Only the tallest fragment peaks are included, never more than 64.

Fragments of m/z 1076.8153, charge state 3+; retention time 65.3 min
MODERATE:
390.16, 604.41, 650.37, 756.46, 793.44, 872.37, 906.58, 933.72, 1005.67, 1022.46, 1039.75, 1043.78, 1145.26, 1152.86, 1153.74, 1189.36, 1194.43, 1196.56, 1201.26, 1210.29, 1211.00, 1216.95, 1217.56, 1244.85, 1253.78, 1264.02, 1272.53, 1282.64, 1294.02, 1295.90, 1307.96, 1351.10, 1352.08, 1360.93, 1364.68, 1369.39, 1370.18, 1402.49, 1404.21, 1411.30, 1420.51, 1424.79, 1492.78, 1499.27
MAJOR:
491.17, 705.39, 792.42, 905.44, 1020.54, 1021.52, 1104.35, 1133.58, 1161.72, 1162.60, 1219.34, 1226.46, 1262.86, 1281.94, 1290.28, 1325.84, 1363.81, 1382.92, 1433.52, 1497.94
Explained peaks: {"y25^2": 1382.92, "y8": 792.42, "y22^2": 1226.46, "y26^2": 1433.52, "y24^2": 1325.84, "y10": 1020.54, "y9": 905.44, "y23^2": 1290.28, "y21^2": 1161.72, "b21^2": 1219.34, "y27^2": 1497.94, "y10 iso1": 1021.52, "y11": 1133.58, "y7": 705.39, "y20^2": 1104.35, "y5": 491.17, "y13": 1363.81, "b22^2 or y12": 1262.86, "b25^2": 1420.51, "y8 iso1": 793.44, "y9 iso1": 906.58, "b25-18^2": 1411.30, "y6": 604.41, "b27^2": 1499.27, "b6": 650.37, "y14": 1492.78, "y13 iso1": 1364.68, "y16^2": 872.37, "b16^2": 933.72, "y4": 390.16}
Top candidate: SFETNAQEDTM[Oxidation]ESHLETELDLSTITSAGR
Reliability: 99%
Modified residues: oxidation on M11
Precursor mass error: -5.3 ppm
Matched intensity: 68%
Bond coverage: 20 of 28
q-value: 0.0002
Protein match: Leucine-rich repeat transmembrane neuronal protein 3 (Lrrtm3, Q8BZ81)
Protein positions: 545-573
Protein's organism: Mus musculus
Neutral mass: 3227.424 Da

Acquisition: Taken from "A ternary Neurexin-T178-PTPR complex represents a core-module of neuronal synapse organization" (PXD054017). The study's record names Mus musculus and Rattus norvegicus. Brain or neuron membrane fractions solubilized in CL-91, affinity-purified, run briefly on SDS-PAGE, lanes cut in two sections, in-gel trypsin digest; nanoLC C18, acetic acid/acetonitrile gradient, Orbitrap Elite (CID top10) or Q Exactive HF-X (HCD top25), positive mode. Sample details: material: brain membrane fraction; treatment: affinity purification with anti-NRX1-3; method: Orbitrap Elite, CID top10. Proteins were cut into peptides with trypsin. MS/MS fragmentation: CID. Fragment masses are of low resolution, good to about 0.5 m/z.